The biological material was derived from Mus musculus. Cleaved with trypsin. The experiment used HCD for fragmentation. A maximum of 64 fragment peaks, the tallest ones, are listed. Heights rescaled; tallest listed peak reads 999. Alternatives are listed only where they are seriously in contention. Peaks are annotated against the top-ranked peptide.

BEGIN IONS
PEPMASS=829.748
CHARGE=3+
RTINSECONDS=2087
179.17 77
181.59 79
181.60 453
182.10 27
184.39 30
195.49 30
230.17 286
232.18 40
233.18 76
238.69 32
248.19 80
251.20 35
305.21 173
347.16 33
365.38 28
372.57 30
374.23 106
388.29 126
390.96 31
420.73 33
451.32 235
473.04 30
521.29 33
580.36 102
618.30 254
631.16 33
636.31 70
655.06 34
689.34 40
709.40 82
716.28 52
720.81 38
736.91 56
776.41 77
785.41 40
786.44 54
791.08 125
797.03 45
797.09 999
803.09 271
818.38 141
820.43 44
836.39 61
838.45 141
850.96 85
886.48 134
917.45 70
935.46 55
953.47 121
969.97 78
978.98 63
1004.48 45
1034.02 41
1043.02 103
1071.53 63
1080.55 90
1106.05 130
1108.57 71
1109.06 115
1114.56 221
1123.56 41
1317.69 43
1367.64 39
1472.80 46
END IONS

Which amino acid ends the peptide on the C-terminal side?
The residue is lysine (K).

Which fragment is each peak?
* 451.32 = y1 +K(tmtpro)
* 580.36 = y2 +E
* 709.40 = y3 +E
* 838.45 = y4 +E
* 953.47 = y5 +D
* 1472.80 = y7 +SK(tmtpro)
* 736.91 = y7(2+)
* 786.44 = y8(2+) +V
* 850.96 = y9(2+) +E
* 886.48 = y10(2+) +A
* 716.28 = b3 +(tmtpro)-S(ph)ED
* 820.43 = y4-H2O
* 935.46 = y5-H2O
* 618.30 = b3-H3PO4
* 689.34 = b4-H3PO4
* 818.38 = b5-H3PO4
* 917.45 = b6-H3PO4
* 1004.48 = b7-H3PO4
* 776.41 = b9-H3PO4(2+)
* 969.97 = b12-H3PO4(2+)
* 797.09 = parent-H3PO4(3+)
* 305.21 = cleaved tag

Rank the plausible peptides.
(tmtpro)-S(ph)EDAEVSK(tmtpro)DEEEK(tmtpro), probability 99%